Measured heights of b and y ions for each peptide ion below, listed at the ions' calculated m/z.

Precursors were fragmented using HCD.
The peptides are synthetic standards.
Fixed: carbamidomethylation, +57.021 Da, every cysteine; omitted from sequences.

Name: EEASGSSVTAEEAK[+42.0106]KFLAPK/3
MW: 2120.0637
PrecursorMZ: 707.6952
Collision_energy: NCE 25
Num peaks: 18
147.113 1 y(1)
244.166 12 y(2)
259.092 13 b(2)
315.203 4 y(3)
330.130 3 b(3)
637.361 7 y(11)++
687.885 31 y(12)++
737.419 15 y(13)++
780.935 45 y(14)++
824.451 34 y(15)++
852.962 100 y(16)++
896.478 81 y(17)++
931.997 68 y(18)++
944.593 1 y(8)
996.518 3 y(19)++
1202.678 3 y(10)
1273.715 1 y(11)
1374.763 1 y(12)

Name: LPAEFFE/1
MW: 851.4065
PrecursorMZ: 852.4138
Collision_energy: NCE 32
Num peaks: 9
148.060 5 y(1)
211.144 44 b(2)
282.181 32 b(3)
295.129 43 y(2)
411.224 100 b(4)
442.197 5 y(3)
558.292 40 b(5)
705.361 12 b(6)
739.330 39 y(6)

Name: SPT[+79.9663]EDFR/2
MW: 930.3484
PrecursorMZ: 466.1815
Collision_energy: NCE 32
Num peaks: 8
175.119 12 y(1)
185.092 26 b(2)
322.187 100 y(2)
366.106 3 b(3)
422.665 33 y(6)++
437.214 26 y(3)
566.257 40 y(4)
610.176 3 b(5)

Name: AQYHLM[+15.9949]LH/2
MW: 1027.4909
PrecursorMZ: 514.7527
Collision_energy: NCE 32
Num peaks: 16
156.077 100 y(1)
200.103 83 b(2)
269.161 22 y(2)
333.673 24 y(5)++
363.166 7 b(3)
380.676 2 b(6)++
415.205 28 y(6)++
416.196 23 y(3)
479.234 3 y(7)++
500.225 16 b(4)
529.280 36 y(4)
613.309 13 b(5)
666.339 34 y(5)
760.345 19 b(6)
829.403 32 y(6)
873.429 10 b(7)

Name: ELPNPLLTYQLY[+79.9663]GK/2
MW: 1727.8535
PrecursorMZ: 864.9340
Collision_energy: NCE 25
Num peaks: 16
204.134 1 y(2)
243.134 2 b(2)
447.164 4 y(3)
560.248 3 y(4)
638.323 18 y(10)++
688.307 1 y(5)
743.871 100 y(12)++
777.451 2 b(7)
800.413 2 y(13)++
851.370 7 y(6)
952.418 23 y(7)
1065.502 14 y(8)
1178.586 2 y(9)
1275.638 35 y(10)
1389.681 1 y(11)
1486.734 7 y(12)

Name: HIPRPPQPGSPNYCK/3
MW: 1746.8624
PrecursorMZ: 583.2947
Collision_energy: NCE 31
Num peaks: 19
147.113 7 y(1)
251.150 36 b(2)
307.143 8 y(2)
461.708 1 y(8)++
470.207 3 y(3)
534.291 3 b(10)++
622.790 1 y(11)++
639.839 4 b(12)++
681.302 3 y(5)
721.370 2 b(13)++
749.367 100 y(13)++
768.334 2 y(6)
801.386 1 b(14)++
805.909 8 y(14)++
825.356 1 y(7)
826.468 1 b(7)
922.409 6 y(8)
1164.627 1 b(11)
1244.573 4 y(11)